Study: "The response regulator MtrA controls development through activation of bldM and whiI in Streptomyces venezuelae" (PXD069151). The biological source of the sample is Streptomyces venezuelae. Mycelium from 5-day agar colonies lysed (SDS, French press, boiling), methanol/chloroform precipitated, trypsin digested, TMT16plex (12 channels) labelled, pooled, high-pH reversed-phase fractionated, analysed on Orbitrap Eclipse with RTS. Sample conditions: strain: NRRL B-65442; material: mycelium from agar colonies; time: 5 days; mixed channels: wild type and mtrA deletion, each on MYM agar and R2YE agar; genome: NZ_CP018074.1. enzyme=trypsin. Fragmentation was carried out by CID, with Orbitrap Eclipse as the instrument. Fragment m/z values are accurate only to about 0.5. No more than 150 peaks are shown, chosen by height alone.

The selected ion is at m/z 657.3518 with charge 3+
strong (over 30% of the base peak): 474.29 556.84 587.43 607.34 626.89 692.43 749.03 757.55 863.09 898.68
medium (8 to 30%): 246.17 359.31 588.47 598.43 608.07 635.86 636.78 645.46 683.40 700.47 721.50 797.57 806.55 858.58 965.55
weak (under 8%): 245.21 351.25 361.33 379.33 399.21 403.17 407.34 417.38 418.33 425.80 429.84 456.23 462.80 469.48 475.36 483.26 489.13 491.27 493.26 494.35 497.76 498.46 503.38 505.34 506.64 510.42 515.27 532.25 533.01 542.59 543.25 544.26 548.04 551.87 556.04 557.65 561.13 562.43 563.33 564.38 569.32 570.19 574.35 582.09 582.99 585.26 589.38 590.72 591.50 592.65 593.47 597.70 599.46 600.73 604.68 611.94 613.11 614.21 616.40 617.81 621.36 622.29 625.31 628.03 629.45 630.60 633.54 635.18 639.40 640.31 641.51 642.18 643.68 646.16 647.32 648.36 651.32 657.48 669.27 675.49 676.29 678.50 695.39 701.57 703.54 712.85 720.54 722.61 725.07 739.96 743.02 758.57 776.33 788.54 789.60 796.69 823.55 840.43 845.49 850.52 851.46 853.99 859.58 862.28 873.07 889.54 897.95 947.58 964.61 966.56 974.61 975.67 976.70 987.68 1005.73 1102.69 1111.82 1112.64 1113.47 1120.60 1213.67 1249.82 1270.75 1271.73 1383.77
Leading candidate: [TMTpro]-ISSEEDFTGLLDLAR (0.99)
Modified residues: a TMTpro tag on the N-terminus; Molecular formula: C80[13C]7H141N19[15N]2O30; Monoisotopic mass: 1969.0329 Da; Backbone bonds with an ion: 13 of 14; Protein: Amidohydrolase (DEJ46_32935, A0A5P2B080); Position in protein: 234-248; Organism: Streptomyces venezuelae; Stretches of unproven order: S3-E4
Explained peaks:
- 246.17: y2
- 359.31: y3
- 418.33: b1
- 429.84: y8++
- 474.29: y4
- 475.36: y4 M+1
- 503.38: y9++
- 505.34: b2
- 556.84: b7++
- 569.32: y5-H2O
- 570.19: y5-H2O M+1
- 587.43: y5
- 588.47: y5 M+1
- 598.43: b8-H2O++
- 607.34: b8++
- 616.40: y11-H2O++
- 625.31: y11++
- 626.89: b9-H2O++
- 635.86: b9++
- 683.40: b10-H2O++ or y6-NH3
- 692.43: b10++
- 700.47: y6
- 701.57: y6 M+1
- 721.50: b4
- 722.61: b4 M+1
- 739.96: b11-H2O++
- 749.03: b11++
- 757.55: y7
- 758.57: y7 M+1
- 797.57: b12-H2O++
- 806.55: b12++
- 850.52: b5
- 851.46: b5 M+1
- 853.99: b13-H2O++
- 858.58: y8
- 859.58: y8 M+1
- 863.09: b13++
- 889.54: b14-H2O++
- 898.68: b14++
- 965.55: b6
- 966.56: b6 M+1
- 1005.73: y9
- 1102.69: y10-H2O
- 1112.64: b7
- 1113.47: b7 M+1
- 1213.67: b8
- 1270.75: b9
- 1271.73: b9 M+1